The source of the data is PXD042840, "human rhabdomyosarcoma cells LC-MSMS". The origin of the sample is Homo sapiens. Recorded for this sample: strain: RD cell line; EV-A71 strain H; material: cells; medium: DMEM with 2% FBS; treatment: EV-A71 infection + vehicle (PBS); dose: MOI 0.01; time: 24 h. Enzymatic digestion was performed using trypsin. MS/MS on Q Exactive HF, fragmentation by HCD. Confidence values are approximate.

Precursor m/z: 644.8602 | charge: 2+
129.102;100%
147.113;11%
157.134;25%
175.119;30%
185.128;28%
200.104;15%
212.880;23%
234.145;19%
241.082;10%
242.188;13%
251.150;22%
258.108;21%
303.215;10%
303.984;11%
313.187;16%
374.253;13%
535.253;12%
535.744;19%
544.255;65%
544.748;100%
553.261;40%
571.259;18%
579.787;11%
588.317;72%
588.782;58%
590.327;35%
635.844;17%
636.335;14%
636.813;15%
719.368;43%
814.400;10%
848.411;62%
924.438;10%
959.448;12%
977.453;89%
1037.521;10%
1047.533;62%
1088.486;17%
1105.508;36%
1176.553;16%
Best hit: IKGEQEKELSK
Confidence in the match: 90%
Formula: C55H97N15O20 | Precursor mass error: +1.9 ppm | Taxon: Homo sapiens | Observed mass: 1287.706 Da | Residues whose order the peaks leave open: G3-L9
Fragment ions: {"y1": 147.11, "y2": 234.15, "y9": 1047.53, "y10++": 588.32, "b2": 242.19, "y1-H2O": 129.10}